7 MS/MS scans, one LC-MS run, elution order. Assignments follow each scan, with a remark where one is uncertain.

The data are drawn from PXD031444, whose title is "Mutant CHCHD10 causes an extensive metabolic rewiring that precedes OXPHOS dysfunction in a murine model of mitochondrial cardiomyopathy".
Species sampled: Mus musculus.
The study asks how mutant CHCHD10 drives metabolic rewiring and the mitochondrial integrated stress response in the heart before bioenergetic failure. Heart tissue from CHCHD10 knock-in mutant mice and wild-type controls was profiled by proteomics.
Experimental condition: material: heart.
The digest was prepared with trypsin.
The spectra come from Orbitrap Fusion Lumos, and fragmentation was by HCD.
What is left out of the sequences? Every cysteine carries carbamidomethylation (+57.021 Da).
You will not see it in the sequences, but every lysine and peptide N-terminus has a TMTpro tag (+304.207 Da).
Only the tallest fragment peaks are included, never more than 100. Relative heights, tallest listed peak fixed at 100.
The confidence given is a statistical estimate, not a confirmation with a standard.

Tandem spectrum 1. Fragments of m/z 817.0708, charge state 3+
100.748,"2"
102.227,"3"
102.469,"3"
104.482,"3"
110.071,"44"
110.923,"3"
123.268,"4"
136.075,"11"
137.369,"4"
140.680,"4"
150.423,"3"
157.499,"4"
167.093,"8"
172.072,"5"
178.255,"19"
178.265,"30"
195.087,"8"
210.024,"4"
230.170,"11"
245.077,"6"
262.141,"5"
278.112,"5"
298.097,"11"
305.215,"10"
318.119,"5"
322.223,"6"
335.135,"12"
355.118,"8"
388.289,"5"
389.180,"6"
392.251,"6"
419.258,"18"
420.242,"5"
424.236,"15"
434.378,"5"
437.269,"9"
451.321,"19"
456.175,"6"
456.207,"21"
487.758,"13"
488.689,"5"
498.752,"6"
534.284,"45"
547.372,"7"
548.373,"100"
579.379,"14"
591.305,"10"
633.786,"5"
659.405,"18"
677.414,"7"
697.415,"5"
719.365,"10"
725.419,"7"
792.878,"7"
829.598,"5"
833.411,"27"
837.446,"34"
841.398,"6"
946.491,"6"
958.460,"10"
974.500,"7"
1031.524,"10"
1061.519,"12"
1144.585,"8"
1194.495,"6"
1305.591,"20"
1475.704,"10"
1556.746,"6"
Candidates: {"NN(+0.98)GQNLDEDLGHCEPK": 0.95, "N(+0.98)NGQNLDEDLGHCEPK": 0.05}
Monoisotopic mass: 2448.1836 Da | Share of listed intensity explained: 60% | Protein match: GrpE protein homolog 1, mitochondrial (Grpel1, Q99LP6) | Protein's organism: Mus musculus | Precursor neutral mass: 2448.191 Da | Order not fixed by the main ion series: E8-D9
Peak assignments for the leading candidate: {"imm. H": 110.07, "internal GH-CO": 167.09, "internal GH": 195.09, "internal DE": 245.08, "internal HC": 298.10, "tag ion": 305.22, "internal GHC": 355.12, "b(1)": 419.26, "y(1)": 451.32, "y(5)++": 487.76, "b(2)": 534.28, "y(2)": 548.37, "b(3)": 591.31, "y(3)-H2O": 659.41, "y(3)": 677.41, "b(4)": 719.37, "b(5)": 833.41, "y(4)": 837.45, "b(6)": 946.49, "y(14)++": 958.46, "y(5)": 974.50, "y(6)": 1031.52, "b(7)": 1061.52, "b(9)": 1305.59, "b(11)": 1475.70}

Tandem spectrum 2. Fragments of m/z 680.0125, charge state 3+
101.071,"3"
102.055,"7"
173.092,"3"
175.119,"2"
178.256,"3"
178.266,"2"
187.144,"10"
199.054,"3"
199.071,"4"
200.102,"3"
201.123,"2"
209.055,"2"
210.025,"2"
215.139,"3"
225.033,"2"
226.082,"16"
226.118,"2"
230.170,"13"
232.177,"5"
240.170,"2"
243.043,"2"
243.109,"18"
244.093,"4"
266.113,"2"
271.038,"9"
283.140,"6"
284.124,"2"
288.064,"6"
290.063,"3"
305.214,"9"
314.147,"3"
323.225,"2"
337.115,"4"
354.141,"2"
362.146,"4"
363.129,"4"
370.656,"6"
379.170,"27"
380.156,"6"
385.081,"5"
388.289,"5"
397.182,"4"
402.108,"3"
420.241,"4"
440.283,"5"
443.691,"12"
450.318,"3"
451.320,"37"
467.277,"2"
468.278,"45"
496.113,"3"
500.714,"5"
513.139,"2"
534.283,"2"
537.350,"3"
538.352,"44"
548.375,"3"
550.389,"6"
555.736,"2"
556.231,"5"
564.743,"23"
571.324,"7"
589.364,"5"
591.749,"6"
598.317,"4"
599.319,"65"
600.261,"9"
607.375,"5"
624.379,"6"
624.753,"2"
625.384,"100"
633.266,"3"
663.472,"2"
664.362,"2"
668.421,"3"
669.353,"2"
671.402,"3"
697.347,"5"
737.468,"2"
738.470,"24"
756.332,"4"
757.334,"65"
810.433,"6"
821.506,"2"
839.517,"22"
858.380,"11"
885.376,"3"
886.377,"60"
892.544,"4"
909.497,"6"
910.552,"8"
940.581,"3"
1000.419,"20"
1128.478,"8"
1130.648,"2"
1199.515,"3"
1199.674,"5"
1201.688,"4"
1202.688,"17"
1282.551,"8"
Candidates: {"YM(+15.99)CE(-18.01)NQATISSK": 0.85}
Monoisotopic mass: 2037.0156 Da | Share of listed intensity explained: 57% | Protein match: Albumin (Alb, P07724) | Protein's organism: Mus musculus | Precursor neutral mass: 2037.016 Da | Order not fixed by the main ion series: M2-E4
Peak assignments: {"imm. Q": 101.07, "internal AT": 173.09, "internal TI-CO": 187.14, "internal QA": 200.10, "internal IS": 201.12, "internal TI": 215.14, "internal E(-18.01)N": 226.08, "internal NQ": 243.11, "tag ion": 305.21, "internal NQA": 314.15, "internal E(-18.01)NQ": 354.14, "a(1)": 440.28, "y(1)": 451.32, "b(1)": 468.28, "y(2)": 538.35, "y(3)-H2O": 607.38, "y(3)": 625.38, "y(4)": 738.47, "b(3)-H2O": 757.33, "y(5)-H2O": 821.51, "y(5)": 839.52, "a(4)": 858.38, "b(4)": 886.38, "y(6)-H2O": 892.54, "y(6)": 910.55, "b(5)": 1000.42, "b(6)": 1128.48, "b(7)": 1199.52, "b(8)-H2O": 1282.55}

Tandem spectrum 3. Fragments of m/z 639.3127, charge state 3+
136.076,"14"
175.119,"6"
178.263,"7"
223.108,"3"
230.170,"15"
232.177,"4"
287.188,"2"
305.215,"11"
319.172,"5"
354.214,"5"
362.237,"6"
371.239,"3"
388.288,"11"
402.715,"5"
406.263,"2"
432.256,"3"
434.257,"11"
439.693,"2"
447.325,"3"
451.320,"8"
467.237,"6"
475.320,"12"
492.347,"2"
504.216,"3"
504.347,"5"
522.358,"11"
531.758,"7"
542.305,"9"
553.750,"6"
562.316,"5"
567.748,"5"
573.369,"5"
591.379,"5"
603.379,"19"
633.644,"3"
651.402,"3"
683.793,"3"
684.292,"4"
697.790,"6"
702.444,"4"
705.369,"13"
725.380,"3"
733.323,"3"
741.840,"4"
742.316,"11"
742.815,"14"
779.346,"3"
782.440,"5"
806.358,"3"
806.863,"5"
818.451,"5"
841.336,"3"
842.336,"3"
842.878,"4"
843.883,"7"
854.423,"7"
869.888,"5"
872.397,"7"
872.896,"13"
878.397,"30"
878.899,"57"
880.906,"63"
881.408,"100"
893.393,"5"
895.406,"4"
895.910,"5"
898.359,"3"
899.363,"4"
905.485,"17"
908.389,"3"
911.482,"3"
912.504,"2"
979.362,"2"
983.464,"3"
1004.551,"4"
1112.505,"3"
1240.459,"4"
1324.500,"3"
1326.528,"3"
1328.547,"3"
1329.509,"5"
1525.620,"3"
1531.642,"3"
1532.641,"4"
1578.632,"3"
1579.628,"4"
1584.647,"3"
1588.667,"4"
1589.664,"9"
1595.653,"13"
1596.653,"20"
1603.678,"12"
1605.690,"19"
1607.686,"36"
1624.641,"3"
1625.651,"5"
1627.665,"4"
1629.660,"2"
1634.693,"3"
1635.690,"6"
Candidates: {"EQYEEEMEAK with a sodium ion in place of a proton (+21.982 Da); the site is not settled": 0.40}
Precursor neutral mass: 1914.916 Da
Peak assignments: {"imm. Y": 136.08, "tag ion": 305.22, "a(1)": 406.26, "b(1)": 434.26, "y(1)": 451.32, "y(5)++": 467.24, "y(2)-H2O": 504.35, "y(2)": 522.36, "y(6)++": 531.76, "b(2)": 562.32, "y(3)": 651.40, "b(3)": 725.38, "y(9)-NH3++": 733.32, "y(9)++": 741.84, "y(4)": 782.44, "b(4)": 854.42, "b(5)": 983.46}

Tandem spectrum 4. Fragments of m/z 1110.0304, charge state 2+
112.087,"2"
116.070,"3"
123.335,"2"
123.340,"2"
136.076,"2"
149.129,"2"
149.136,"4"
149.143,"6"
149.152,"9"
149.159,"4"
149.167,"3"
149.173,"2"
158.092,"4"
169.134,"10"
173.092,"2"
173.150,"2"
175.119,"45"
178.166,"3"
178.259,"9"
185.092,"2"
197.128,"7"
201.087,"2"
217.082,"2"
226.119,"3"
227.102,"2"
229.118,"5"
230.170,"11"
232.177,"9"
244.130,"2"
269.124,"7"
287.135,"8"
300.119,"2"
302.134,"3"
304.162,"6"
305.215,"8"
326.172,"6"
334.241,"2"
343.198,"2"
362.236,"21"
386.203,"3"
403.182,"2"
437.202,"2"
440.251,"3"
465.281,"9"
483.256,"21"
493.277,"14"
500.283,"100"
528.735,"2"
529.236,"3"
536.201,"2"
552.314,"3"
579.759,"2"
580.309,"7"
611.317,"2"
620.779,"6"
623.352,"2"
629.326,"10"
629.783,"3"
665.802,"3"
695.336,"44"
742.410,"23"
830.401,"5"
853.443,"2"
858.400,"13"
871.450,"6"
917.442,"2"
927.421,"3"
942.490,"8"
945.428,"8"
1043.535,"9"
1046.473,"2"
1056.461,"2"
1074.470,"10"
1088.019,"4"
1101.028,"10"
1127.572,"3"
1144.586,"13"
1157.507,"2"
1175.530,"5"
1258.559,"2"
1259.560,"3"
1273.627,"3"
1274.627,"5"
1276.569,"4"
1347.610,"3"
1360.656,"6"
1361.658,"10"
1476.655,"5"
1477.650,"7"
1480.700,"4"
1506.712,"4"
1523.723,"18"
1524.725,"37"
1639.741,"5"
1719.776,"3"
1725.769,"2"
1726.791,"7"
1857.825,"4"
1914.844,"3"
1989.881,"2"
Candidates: {"GMSDYSETTAEIEPVER at M+1": 0.99}
Monoisotopic mass: 2217.0432 Da | Share of listed intensity explained: 77% | Protein match: Titin (Ttn, A2ASS6) | Protein's organism: Mus musculus | Precursor neutral mass: 2218.046 Da (M+1 peak) | Order not fixed by the main ion series: P14-V15
Peak assignments: {"imm. R-NH3": 112.09, "imm. Y": 136.08, "y(1)-NH3": 158.09, "internal PV-CO": 169.13, "internal TA": 173.09, "y(1)": 175.12, "internal PV": 197.13, "internal AE": 201.09, "internal SE": 217.08, "internal EP": 227.10, "internal VE": 229.12, "y(2)-NH3": 287.14, "internal TAE": 302.13, "y(2)": 304.16, "tag ion": 305.22, "internal EPV": 326.17, "a(1)": 334.24, "b(1)": 362.24, "y(3)-NH3": 386.20, "internal ETTA": 403.18, "a(2)": 465.28, "y(4)-NH3": 483.26, "b(2)": 493.28, "y(4)": 500.28, "a(3)": 552.31, "b(3)": 580.31, "y(5)-H2O": 611.32, "y(5)": 629.33, "b(4)": 695.34, "y(6)": 742.41, "a(5)": 830.40, "y(7)-H2O": 853.44, "b(5)": 858.40, "y(7)": 871.45, "a(6)": 917.44, "b(6)-H2O": 927.42, "y(8)": 942.49, "b(6)": 945.43, "y(9)": 1043.54, "a(7)": 1046.47, "b(7)-H2O": 1056.46, "b(7)": 1074.47, "y(10)": 1144.59, "b(8)-H2O": 1157.51, "b(8)": 1175.53, "b(9)-H2O": 1258.56, "b(9)-H2O iso1": 1259.56, "y(11)": 1273.63, "y(11) iso1": 1274.63, "b(9)": 1276.57, "b(10)": 1347.61, "y(12)": 1360.66, "y(12) iso1": 1361.66, "b(11)": 1476.66, "b(11) iso1": 1477.65, "y(13)": 1523.72, "y(13) iso1": 1524.73, "y(15)": 1725.77}

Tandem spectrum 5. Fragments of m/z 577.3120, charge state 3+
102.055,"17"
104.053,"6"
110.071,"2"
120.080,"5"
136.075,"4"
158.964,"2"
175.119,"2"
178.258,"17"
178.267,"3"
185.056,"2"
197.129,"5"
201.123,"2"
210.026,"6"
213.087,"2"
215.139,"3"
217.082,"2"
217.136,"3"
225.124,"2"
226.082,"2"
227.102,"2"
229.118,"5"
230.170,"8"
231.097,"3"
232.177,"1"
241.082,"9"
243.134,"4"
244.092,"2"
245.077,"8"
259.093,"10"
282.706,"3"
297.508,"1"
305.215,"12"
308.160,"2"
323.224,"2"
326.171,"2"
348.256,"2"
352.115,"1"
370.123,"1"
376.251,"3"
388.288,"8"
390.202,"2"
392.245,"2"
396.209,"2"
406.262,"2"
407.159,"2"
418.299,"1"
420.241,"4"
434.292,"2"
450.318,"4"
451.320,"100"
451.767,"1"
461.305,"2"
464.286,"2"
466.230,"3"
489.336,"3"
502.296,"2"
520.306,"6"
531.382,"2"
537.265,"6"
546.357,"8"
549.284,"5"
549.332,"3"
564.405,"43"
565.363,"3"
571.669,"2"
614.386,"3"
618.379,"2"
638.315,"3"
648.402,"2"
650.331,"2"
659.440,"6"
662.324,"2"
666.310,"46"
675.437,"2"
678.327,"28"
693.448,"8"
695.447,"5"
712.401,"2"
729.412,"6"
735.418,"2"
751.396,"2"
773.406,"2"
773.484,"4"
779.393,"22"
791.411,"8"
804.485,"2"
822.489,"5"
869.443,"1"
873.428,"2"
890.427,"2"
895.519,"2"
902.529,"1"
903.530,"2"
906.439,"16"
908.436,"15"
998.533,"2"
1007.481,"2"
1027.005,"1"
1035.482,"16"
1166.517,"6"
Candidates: {"N(+0.98)EEIDEMIK": 0.99}
Monoisotopic mass: 1728.9101 Da | Share of listed intensity explained: 45% | Protein match: Myosin regulatory light chain 2, ventricular/cardiac muscle isoform (Myl2, P51667) | Protein's organism: Mus musculus | Precursor neutral mass: 1728.914 Da | Order not fixed by the main ion series: none
Peak assignments: {"imm. E": 102.06, "imm. M": 104.05, "y(2)++": 282.71, "tag ion": 305.22, "a(1)": 392.25, "b(1)": 420.24, "y(1)-NH3": 434.29, "y(1)": 451.32, "b(2)": 549.28, "y(2)": 564.41, "a(3)": 650.33, "b(3)": 678.33, "y(3)": 695.45, "b(4)-H2O": 773.41, "b(4)": 791.41, "b(5)": 906.44, "a(6)": 1007.48, "b(6)": 1035.48, "b(7)": 1166.52}

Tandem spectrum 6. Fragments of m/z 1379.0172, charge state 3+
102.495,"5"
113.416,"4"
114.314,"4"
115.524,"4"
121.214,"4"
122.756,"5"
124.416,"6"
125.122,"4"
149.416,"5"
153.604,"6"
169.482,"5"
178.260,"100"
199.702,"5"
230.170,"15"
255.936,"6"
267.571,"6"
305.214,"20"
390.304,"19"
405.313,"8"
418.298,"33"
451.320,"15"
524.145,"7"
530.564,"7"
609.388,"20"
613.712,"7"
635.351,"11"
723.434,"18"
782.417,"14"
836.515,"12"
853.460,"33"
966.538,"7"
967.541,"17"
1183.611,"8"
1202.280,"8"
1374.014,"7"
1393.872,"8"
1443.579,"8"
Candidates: {"IGCFALSEPGNGSDAGAASTTAREEGDSWVLNGTK at M+1": 0.60, "IGCFALSEPGN(+0.98)GSDAGAASTTAREEGDSWVLNGTK": 0.30}
Protein match: Short-chain specific acyl-CoA dehydrogenase, mitochondrial (Acads, Q07417) | Protein's organism: Mus musculus | Precursor neutral mass: 4134.030 Da (M+1 peak)
Peak assignments for the leading candidate: {"tag ion": 305.21, "a(1)": 390.30, "b(1)": 418.30, "y(1)": 451.32, "y(3)": 609.39, "b(3)": 635.35, "y(4)": 723.43, "b(4)": 782.42, "y(5)": 836.52, "b(5)": 853.46, "b(6)": 966.54, "b(6) iso1": 967.54}

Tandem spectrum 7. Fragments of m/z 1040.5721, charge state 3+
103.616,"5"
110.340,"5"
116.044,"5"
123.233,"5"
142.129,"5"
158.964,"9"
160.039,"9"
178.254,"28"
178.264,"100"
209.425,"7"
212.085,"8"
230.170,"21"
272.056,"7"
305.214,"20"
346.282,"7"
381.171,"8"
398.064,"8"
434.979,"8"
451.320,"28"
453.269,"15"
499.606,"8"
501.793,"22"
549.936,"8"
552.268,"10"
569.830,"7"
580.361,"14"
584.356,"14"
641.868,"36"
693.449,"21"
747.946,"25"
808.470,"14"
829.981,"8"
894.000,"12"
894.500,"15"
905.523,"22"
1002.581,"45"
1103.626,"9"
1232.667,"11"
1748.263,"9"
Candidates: {"W(+15.99)LKDDVLYETETPPDLEK": 0.70}
Precursor neutral mass: 3118.694 Da
Peak assignments: {"tag ion": 305.21, "y(1)": 451.32, "y(5)++": 453.27, "y(6)++": 501.79, "internal PPDLE": 552.27, "y(2)": 580.36, "b(4)++": 584.36, "b(5)++": 641.87, "y(3)": 693.45, "b(7)++": 747.95, "y(4)": 808.47, "b(9)++": 894.00, "b(9)++ iso1": 894.50, "y(5)": 905.52, "y(6)": 1002.58, "y(7)": 1103.63, "y(8)": 1232.67}